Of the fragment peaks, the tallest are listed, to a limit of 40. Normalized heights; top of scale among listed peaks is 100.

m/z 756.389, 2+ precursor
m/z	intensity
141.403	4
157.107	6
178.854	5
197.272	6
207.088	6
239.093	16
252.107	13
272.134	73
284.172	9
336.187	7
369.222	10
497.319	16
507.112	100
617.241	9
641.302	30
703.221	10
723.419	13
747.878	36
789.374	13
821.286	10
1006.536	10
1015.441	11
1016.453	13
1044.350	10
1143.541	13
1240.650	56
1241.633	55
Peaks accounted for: 369.222 [y3] | 497.319 [y4] | 723.419 [y6] | 1006.536 [y9] | 1240.650 [y11] | 272.134 [b2] | 789.374 [b7] | 1015.441 [b9] | 1143.541 [b10] | 157.107 [y1-H2O] | 747.878 [p-NH3++] | 1016.453 [b9 M+1]
Best hit: RDPHPGEPEKPPR [probable, 90%]
Modified residues: none
Chemical formula: C65H102N22O20
Monoisotopic mass: 1510.7641 Da
Explained intensity: 48%
Bond coverage: 5 of 12
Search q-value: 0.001
Precursor neutral mass: 1510.763 Da
Residues the ladder does not order: R1-D2, P3-H4, P5-E7, P8-E9, P11-R13

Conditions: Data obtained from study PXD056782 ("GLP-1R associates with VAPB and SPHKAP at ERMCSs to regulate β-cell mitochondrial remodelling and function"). The biological source of the sample is Rattus norvegicus. For digestion, trypsin was used. Measured on Q Exactive (HCD).